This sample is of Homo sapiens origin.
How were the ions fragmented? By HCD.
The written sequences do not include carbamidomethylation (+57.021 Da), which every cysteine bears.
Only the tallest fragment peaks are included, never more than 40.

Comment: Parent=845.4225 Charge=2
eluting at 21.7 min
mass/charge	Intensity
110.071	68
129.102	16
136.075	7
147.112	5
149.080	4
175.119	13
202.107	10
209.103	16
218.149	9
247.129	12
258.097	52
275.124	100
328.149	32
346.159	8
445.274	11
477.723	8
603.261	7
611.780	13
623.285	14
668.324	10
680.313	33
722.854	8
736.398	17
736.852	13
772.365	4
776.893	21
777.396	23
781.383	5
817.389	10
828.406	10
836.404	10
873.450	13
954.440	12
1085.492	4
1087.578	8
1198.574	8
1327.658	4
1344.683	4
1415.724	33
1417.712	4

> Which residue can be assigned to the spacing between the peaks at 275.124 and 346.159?
Measured gap 71.035 versus residue mass 71.037: a match to alanine (A).

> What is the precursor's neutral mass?
Result 1688.830 Da; calc: (m/z − 1.00728) × 2.

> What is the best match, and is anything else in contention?
1. HHAQETLHYQNLAK	99%

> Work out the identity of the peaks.
275.124 = b2; 110.071 = imm(H); 1415.724 = y12; 680.313 = b11++; 328.149 = b3-H2O; 777.396 = y13++ iso1; 776.893 = y13++; 736.398 = y6; 129.102 = y1-H2O; 209.103 = int. HA; 623.285 = b10++; 736.852 = b12++; 873.450 = y7; 954.440 = b8; 247.129 = a2; 445.274 = y4; 817.389 = b7; 836.404 = prec-H2O++; 218.149 = y2; 477.723 = b8++; 1087.578 = y9; 346.159 = b3; 603.261 = b5; 136.075 = imm(Y); 147.112 = y1; 1344.683 = y11; 772.365 = b13++; 1327.658 = y11-NH3

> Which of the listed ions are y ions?
y1, y2, y4, y6, y7, y9, y11, y12 and y13.

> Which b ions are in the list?
b2, b3, b5, b7, b8, b10, b11, b12 and b13.

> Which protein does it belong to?
Retinoic acid-induced protein 1 (RAI1, Q7Z5J4), residues 297 to 310.

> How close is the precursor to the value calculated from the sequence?
theoretical_mz=845.4264; error=-4.6 ppm.